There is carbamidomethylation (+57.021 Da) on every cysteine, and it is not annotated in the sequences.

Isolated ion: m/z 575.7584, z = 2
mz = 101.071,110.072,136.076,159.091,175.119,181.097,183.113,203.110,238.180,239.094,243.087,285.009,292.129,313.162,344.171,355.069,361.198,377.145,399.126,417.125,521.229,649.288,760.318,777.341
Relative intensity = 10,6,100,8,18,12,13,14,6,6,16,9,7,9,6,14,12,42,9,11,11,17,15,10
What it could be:
1. (pyro)-QVYQQCWR	high, 99%
Modifications: cyclisation to pyroglutamate on the N-terminus; Elemental formula: C51H71N15O14S; Calculated mass: 1149.5026 Da; Backbone bonds with an ion: 5 of 7; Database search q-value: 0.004; Precursor neutral mass: 1149.502 Da
Matched peaks: imm. Y (136.076), y1 (175.119), y4 (649.288), y5-NH3 (760.318), a2 (183.113), y2 (361.198), y3 (521.229), imm. Q (101.071), y5 (777.341), imm. W (159.091), internal YQ (292.129), y2-NH3 (344.171)

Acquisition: The sample analysed here came from Rattus norvegicus. The sample: method: nanoLC-MS/MS, data-dependent acquisition, label-free. Digest: trypsin.